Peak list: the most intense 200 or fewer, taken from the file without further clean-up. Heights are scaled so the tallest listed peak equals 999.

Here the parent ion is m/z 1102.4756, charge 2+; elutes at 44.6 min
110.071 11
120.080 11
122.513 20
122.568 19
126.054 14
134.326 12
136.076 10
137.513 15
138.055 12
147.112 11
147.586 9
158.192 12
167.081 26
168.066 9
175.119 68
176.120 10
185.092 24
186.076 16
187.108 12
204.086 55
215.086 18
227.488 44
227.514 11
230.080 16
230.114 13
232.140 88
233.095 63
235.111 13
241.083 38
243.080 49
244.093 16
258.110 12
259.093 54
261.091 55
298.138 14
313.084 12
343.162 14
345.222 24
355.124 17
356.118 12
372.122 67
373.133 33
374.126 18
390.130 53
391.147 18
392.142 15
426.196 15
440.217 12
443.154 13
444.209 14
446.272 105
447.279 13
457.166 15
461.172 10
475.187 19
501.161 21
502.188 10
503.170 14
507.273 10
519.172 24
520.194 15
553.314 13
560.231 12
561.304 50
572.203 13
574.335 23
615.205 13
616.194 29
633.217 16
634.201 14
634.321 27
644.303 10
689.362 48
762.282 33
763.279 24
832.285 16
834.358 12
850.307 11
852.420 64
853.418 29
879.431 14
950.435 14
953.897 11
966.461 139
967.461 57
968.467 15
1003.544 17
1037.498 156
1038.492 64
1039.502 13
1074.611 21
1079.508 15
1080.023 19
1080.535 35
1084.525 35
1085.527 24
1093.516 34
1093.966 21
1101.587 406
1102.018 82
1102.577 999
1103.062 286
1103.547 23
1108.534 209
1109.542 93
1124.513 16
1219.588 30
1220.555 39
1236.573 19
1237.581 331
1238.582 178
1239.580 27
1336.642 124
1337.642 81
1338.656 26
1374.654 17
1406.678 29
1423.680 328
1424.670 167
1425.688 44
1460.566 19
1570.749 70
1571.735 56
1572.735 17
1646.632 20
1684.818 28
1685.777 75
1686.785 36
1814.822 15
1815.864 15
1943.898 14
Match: EMEEN(+0.98)FSVEAANYQDTIGR - 0.85; or EMEENFSVEAANYQDTIGR as its M+1 isotope - 0.10
Intensity explained: 47% | Bonds covered: 17 of 18 | Source protein: Vimentin (VIM, P48616) | Residues: 346-364
Fragment ions under the best match:
1237.581 → y11
1423.680 → y13
1108.534 → y10
1238.582 → y11 M+1
1037.498 → y9
966.461 → y8
1336.642 → y12
446.272 → y4
1109.542 → y10 M+1
232.140 → y2
1337.642 → y12 M+1
1685.777 → y15
1570.749 → y14
175.119 → y1
372.122 → b3-H2O
852.420 → y7
233.095 → a2
967.461 → y8 M+1
261.091 → b2
259.093 → int(EE)
390.130 → b3
561.304 → y5
243.080 → b2-H2O
689.362 → y6
1220.555 → y11-NH3
241.083 → int(EE-H2O)
1686.785 → y15 M+1
853.418 → y7 M+1
616.194 → b5-H2O
1239.580 → y11 M+2
1338.656 → y12 M+2
345.222 → y3
519.172 → b4
1093.966 → parent-NH3²⁺
501.161 → b4-H2O
244.093 → int(QD)
1814.822 → y16
968.467 → y8 M+2
392.142 → int(EN(+0.98)F)
634.201 → b5
447.279 → y4 M+1
187.108 → int(SV)
120.080 → imm(F)
136.076 → imm(Y)
176.120 → y1 M+1

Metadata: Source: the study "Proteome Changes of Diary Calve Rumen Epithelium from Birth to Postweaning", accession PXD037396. In terms of species, the sample is from Bos taurus. Experimental condition: strain: Holstein; material: rumen epithelium. Peptides were generated by digestion with trypsin. Recorded with HCD fragmentation (instrument: Q Exactive HF).